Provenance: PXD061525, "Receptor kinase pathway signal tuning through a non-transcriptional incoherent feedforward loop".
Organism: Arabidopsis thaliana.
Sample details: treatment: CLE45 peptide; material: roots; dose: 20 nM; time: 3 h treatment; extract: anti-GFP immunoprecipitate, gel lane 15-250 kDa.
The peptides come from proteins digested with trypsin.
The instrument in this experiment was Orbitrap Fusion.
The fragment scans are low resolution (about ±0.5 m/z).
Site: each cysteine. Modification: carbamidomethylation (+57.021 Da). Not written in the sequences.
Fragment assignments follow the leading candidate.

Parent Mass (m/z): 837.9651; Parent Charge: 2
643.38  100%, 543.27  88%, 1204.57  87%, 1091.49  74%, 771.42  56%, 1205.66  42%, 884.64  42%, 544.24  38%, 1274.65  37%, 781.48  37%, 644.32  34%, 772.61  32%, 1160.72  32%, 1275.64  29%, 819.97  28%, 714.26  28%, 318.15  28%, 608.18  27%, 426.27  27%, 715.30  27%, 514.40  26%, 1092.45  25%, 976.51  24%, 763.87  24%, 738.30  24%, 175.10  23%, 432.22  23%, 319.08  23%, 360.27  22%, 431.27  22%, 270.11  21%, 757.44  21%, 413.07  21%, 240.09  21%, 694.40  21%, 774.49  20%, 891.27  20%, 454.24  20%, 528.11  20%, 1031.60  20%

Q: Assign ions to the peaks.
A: 175.10 y1 +R | 360.27 y3 +GK | 643.38 y6 +PAD | 771.42 y7 +K | 884.64 y8 +L | 1031.60 y9 +F | 1160.72 y10 +E | 1274.65 y11 +N | 694.40 y12^2 +I | 270.11 b3-H2O | 772.61 y7 isotope | 1275.64 y11 isotope

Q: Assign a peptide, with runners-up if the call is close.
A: SLSINEFLKPADGKR, 98%

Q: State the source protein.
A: RGG repeats nuclear RNA binding protein C (RGGC, Q9LVT8), residues 299 to 313.

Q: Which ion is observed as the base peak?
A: The signal at m/z 643.38 is annotated y6: the last 6 residues (PADGKR), charge 1+.

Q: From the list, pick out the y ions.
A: y1, y3, y6, y7, y8, y9, y10, y11 and y12.

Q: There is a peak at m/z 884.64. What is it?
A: The signal at m/z 884.64 is annotated y8: the last 8 residues (LKPADGKR), charge 1+.